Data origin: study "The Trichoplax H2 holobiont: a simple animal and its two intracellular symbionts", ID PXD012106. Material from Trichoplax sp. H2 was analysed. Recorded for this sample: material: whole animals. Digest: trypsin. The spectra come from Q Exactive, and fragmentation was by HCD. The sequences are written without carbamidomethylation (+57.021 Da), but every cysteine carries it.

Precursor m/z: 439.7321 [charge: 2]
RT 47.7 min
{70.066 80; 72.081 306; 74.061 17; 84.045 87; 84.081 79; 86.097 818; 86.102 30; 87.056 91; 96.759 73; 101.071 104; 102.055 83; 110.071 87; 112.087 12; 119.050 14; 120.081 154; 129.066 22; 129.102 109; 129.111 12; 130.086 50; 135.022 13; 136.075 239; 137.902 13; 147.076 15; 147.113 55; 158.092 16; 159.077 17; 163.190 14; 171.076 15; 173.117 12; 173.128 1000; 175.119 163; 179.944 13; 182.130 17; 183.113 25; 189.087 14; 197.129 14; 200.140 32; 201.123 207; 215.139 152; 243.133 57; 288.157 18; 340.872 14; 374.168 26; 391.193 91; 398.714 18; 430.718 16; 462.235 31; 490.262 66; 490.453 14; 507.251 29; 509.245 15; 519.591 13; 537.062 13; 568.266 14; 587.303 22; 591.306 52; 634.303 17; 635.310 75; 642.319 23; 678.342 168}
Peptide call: SLSTVSER 98%
PTMs: none | Chemical formula: C35H63N11O15 | Calculated monoisotopic mass: 877.4505 Da | Precursor error: -1.0 ppm | Share of listed intensity explained: 63% | Bonds covered: 5 of 7 | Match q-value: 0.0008 | Protein match: Multidrug resistance-associated protein 1 (TRIADDRAFT_50946, B3S9B6) | Observed mass: 877.450 Da
Assignments:
- 72.081: imm(V)
- 74.061: imm(T)
- 84.045: imm(E-H2O)
- 86.097: imm(L/I)
- 102.055: imm(E)
- 112.087: imm(R-NH3)
- 158.092: y(1)-NH3+
- 171.076: internal ST-H2O
- 173.128: a(2)+
- 175.119: y(1)+
- 183.113: b(2)-H2O+
- 189.087: internal ST
- 201.123: b(2)+
- 288.157: b(3)+
- 374.168: y(3)-NH3+
- 391.193: y(3)+
- 490.262: y(4)+
- 591.306: y(5)+
- 678.342: y(6)+